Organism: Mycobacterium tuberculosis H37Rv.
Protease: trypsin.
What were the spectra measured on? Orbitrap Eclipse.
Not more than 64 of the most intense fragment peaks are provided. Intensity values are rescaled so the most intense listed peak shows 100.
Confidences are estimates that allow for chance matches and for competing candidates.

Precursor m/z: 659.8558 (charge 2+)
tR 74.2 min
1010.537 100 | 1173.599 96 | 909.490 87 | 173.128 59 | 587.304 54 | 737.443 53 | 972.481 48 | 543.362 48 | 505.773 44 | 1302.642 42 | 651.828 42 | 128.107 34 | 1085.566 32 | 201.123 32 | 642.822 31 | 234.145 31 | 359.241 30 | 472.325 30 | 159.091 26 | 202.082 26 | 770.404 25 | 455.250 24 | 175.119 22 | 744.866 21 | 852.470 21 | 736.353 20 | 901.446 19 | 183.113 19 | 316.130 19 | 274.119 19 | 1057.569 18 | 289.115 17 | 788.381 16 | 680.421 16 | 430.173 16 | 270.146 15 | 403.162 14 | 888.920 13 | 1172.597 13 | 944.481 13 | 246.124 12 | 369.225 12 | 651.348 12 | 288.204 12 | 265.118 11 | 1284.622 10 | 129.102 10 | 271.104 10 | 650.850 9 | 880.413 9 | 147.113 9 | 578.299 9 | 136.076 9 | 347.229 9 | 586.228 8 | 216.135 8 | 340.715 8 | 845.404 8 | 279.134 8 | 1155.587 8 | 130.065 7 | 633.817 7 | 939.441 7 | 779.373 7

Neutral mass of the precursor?
First m/z − 1.00728, then × 2: 1317.697 Da.

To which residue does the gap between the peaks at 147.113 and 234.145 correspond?
Taking the difference yields 87.032, in agreement with serine (S), residue mass 87.032.

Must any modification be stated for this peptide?
Modifications to report: none.

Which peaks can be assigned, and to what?
| m/z | ion |
|---|---|
| 129.102 | y_1-H2O |
| 147.113 | y_1 |
| 216.135 | y_2-H2O |
| 234.145 | y_2 |
| 347.229 | y_3 |
| 650.850 | precursor-H2O 2+ |
| 651.348 | precursor-NH3 2+ |
| 770.404 | b_6 |
| 901.446 | b_7 |
| 944.481 | a_8 |
| 972.481 | b_8 |
| 1057.569 | a_9 |
| 1085.566 | b_9 |
| 1172.597 | b_10 |

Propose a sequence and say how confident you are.
RLEIEEMALSK
How sure: 0.99
Likely interfering peptide: VTSNSWEYTGDGHALALR, 3+, precursor 659.65. Ions: y_1 175.119, b_2 201.123, y_2 288.204, y_3 359.241, y_4 472.325, y_5 543.362, y_6 680.421, y_7 737.443, y_8 852.470, y_9 909.490, y_10 1010.537, y_11 1173.599, y_12 1302.642